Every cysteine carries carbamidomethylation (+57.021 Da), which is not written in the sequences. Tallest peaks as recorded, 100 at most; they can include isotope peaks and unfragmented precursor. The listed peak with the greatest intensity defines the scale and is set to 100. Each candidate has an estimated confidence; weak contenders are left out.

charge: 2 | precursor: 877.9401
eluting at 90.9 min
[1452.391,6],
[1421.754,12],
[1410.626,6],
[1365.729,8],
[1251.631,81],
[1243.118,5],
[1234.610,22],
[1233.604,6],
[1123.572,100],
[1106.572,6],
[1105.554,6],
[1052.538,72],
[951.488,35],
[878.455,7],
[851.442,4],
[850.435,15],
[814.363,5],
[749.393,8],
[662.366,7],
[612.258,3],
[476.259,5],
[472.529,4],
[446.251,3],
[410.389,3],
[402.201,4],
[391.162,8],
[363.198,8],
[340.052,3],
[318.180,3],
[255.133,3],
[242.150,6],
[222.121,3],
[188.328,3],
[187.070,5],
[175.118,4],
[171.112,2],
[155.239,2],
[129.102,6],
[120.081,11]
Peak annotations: 175.118 is y1, 363.198 is y3, 662.366 is y5, 749.393 is y6, 850.435 is y7, 951.488 is y8, 1052.538 is y9, 1123.572 is y10, 1251.631 is y11, 1421.754 is y13, 187.070 is b2, 391.162 is b4, 1105.554 is y10-H2O, 1233.604 is y11-H2O, 1234.610 is y11-NH3, 171.112 is int GL, 242.150 is int LQ, 318.180 is int FGL, 402.201 is int QATT, 120.081 is imm. F, 851.442 is y7 13C
Putative IDs:
1. GEFGLQATTTSWITSR (firm)
Mods: none
Calculated monoisotopic mass: 1753.8635 Da
Error: +1.2 ppm
Bond coverage: 12 of 15
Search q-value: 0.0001
Protein: Large ribosomal subunit protein uL16 (rplP, Q99S28)
Position in protein: 30-45
Organism: Staphylococcus aureus

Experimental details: The sample analysed here came from Staphylococcus aureus. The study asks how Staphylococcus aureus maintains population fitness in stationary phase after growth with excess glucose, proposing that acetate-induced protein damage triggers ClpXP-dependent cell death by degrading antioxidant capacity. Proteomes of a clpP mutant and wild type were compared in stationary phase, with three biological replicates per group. Protein digestion was performed with trypsin. The instrument was Orbitrap Fusion Lumos.